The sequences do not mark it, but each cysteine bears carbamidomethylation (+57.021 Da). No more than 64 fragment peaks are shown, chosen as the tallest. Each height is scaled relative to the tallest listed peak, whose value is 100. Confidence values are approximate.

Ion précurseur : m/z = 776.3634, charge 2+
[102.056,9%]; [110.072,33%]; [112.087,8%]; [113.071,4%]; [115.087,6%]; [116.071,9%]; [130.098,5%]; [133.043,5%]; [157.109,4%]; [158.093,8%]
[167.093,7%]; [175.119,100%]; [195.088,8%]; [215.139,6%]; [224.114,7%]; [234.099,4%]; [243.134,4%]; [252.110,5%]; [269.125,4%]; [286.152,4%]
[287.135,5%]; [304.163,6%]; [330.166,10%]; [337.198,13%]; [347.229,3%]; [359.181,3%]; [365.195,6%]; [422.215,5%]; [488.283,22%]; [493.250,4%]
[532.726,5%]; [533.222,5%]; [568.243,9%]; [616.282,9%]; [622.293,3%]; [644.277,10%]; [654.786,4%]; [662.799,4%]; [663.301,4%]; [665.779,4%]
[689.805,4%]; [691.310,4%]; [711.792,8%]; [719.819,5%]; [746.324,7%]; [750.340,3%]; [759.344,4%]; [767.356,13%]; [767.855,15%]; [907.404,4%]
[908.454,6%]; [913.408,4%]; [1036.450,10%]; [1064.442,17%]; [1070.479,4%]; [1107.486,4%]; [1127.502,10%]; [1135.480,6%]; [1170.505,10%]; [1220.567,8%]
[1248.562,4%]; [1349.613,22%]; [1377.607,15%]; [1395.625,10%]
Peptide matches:
#1 IGGHGAEYGAEALER with a sodium ion in place of a proton (+21.982 Da) (unlocalised) [strong]
Interpreted peaks: imm E = 102.056, imm H = 110.072, imm R-NH3 = 112.087, y1-H2O = 157.109, y1-NH3 = 158.093, GH-CO internal = 167.093, y1 = 175.119, GH internal = 195.088, LE-CO internal = 215.139, LE internal = 243.134, GGH internal = 252.110, y2-H2O = 286.152, y2-NH3 = 287.135, y2 = 304.163, a4 = 337.198, b4 = 365.195, b5 = 422.215, y4 = 488.283, b6 = 493.250, b11 2+ = 532.726, b12 2+ = 568.243, b7 = 622.293, y12 2+ = 662.799, y12 2+ isotope = 663.301, y13 2+ = 691.310, y14 2+ = 719.819, y7-NH3 = 750.340, p-NH3 2+ = 767.855, a11 = 1036.450, b11 = 1064.442, a12 = 1107.486, b12 = 1135.480, y11-NH3 = 1170.505, a13 = 1220.567, b13 = 1248.562, a14 = 1349.613, b14 = 1377.607

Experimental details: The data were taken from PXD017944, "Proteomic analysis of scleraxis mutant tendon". Source organism: Mus musculus. Cleavage enzyme: trypsin. MS/MS acquired on Q Exactive.